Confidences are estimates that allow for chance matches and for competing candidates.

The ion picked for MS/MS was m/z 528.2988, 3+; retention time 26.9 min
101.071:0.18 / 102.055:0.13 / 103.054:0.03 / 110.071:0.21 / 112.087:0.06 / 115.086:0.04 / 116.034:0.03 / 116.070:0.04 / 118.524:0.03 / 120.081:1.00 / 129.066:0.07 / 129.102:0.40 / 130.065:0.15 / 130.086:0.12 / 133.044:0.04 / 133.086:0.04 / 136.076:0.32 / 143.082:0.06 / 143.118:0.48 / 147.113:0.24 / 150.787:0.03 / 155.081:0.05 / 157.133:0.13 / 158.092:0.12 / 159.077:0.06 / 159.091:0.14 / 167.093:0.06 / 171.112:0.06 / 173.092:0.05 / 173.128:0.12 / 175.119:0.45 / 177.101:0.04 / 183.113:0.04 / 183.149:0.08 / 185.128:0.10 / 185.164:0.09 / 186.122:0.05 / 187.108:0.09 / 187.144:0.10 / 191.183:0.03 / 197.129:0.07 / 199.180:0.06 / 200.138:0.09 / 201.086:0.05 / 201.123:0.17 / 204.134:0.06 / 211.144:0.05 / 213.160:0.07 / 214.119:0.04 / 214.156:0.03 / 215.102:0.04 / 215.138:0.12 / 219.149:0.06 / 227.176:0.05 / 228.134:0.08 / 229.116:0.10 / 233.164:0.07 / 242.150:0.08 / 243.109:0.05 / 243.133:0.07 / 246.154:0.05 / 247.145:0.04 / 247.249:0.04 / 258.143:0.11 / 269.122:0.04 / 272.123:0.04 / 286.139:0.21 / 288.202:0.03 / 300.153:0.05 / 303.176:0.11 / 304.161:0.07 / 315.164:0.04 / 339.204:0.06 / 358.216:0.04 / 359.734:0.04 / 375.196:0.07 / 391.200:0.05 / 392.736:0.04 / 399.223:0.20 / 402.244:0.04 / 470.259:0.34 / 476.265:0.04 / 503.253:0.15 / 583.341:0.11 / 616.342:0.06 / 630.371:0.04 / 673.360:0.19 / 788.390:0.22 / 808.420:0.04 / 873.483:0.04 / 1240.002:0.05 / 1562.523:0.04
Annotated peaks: y(1) at 175.119; y(2) at 304.161; y(3) at 375.196; y(4) at 503.253; y(5) at 616.342; y(6) at 673.360; y(7) at 788.390; b(1) at 171.112; b(2) at 286.139; b(3) at 399.223; b(4) at 470.259; b(5) at 583.341; y(1)-NH3 at 158.092; a(1) at 143.118; a(2) at 258.143; VDG internal at 272.123; DLA internal at 300.153; imm Q at 101.071; imm E at 102.055; imm R-NH3 at 112.087
Suggested sequence: (cam)-LDLALLVDGLQAER (prob. 0.90)
Modified residues: carbamidomethylation on the N-terminus | Theoretical neutral mass: 1581.8726 Da | Precursor mass error: +1.2 ppm | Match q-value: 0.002 | Stretches of unproven order: L6-V7

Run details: Proteins were subjected to digestion with trypsin. Instrument: Q Exactive HF (fragmentation by HCD).